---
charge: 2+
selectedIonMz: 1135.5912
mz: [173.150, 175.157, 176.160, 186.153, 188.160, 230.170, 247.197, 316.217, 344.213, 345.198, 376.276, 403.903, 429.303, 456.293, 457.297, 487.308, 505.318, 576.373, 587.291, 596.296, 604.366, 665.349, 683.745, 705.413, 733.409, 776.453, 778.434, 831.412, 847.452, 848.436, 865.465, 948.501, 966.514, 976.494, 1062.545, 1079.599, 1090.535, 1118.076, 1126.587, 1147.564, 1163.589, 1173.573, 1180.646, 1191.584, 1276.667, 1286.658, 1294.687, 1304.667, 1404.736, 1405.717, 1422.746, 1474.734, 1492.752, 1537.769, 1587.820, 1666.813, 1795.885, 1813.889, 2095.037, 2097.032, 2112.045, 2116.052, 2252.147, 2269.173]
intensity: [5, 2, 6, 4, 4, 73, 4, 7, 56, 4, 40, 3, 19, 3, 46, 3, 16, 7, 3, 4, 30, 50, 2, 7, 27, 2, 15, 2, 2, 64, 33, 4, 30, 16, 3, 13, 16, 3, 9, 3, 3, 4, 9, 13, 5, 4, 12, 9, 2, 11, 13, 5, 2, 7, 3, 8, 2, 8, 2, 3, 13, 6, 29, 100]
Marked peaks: y1 +K[TMT6plex] 376.276; y2 +E 505.318; y3 +C[Carbamidomethyl] 665.349; y4 +I 778.434; y5 +S 865.465; y6 +T 966.514; y7 +L 1079.599; y8 +T 1180.646; y9 +N 1294.687; y10 +Q 1422.746; y11 +D 1537.769; y12 +E 1666.813; y13 +F 1813.889; b1 +[TMT6plex]-N 344.213; b2 +L 457.297; b3 +F 604.366; b4 +E 733.409; b5 +D 848.436; b6 +Q 976.494; b7 +N 1090.535; b8 +T 1191.584; b9 +L 1304.667; b10 +T 1405.717; b11 +S 1492.752; y2-H2O 487.308; y5-H2O 847.452; y6-H2O 948.501; y9-H2O 1276.667; y10-H2O 1404.736; y13-H2O 1795.885; b5-NH3 831.412; b8-H2O 1173.573; b9-H2O 1286.658; b11-H2O 1474.734; b12-H2O 1587.820; a1 316.217; a2 429.303; a3 576.373; a4 705.413; a7 1062.545; a8 1163.589; parent-H2O++ 1126.587; whole tag 230.170
Assignment: [TMT6plex]-NLFEDQNTLTSIC[Carbamidomethyl]EK[TMT6plex] - 0.99
PTMs: a TMT 6/10/11-plex tag on the N-terminus, carbamidomethylation on C13 and a TMT 6/10/11-plex tag on K15
Chemical formula: C92[13C]8H162N22[15N]2O33S
Mass error: +0.6 ppm
Share of listed intensity explained: 78%
Bond coverage: 14 of 14
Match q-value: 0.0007
Source protein: Exportin-2 (CSE1L, P55060)
Taxon: Homo sapiens
Precursor neutral mass: 2269.168 Da
Stretches of unproven order: none

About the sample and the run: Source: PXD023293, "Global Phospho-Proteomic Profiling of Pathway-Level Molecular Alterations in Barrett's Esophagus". organism=Homo sapiens. Sample details: material: esophageal biopsy; multiplexed: Barrett's esophagus, paired adjacent normal and non-Barrett's control biopsies. The peptides result from digestion with trypsin. For these measurements the instrument was Q Exactive HF-X. Processing: isotope clusters collapsed and converted to charge 1; other peaks left as measured.